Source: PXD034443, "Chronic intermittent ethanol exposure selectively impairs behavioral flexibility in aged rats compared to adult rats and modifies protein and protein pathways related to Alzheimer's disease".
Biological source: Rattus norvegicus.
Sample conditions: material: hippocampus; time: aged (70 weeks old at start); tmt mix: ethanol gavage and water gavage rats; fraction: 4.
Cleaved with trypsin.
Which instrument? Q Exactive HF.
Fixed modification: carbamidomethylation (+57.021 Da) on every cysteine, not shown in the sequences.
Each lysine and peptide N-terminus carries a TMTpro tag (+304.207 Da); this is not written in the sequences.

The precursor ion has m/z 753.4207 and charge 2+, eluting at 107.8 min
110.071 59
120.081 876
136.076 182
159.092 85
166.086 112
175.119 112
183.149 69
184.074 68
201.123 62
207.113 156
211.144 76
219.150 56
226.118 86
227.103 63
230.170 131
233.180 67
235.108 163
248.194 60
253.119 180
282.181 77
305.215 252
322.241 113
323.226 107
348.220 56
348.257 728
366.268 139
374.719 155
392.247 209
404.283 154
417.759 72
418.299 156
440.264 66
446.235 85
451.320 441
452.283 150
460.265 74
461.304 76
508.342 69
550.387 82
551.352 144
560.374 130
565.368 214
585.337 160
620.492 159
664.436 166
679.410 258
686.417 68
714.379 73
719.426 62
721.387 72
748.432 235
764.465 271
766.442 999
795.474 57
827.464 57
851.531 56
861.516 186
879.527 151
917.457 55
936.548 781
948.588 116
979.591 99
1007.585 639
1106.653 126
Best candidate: FLNSLGAVFSF
ID confidence: 99%
Chemical formula: C67[13C]7H109N13[15N]2O18 | Theoretical neutral mass: 1504.8251 Da | Error: +1.2 ppm | Intensity explained: 49% | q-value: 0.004 | Source protein: Ceramide-1-phosphate transfer protein (Cptp, Q5XIS2) | Location: 42-52 | Organism: Rattus norvegicus | Specificity: one end was not made by the enzyme
Ions assigned: y1 166.09, y2 253.12, b1 452.28, b2 565.37, b3 679.41, b4 766.44, b5 879.53, b6 936.55, b7 1007.59, b8 1106.65, y2-H2O 235.11, b4-H2O 748.43, b5-H2O 861.52, a5 851.53, a7 979.59, internal SL 201.12, immonium F 120.08, cleaved tag 305.22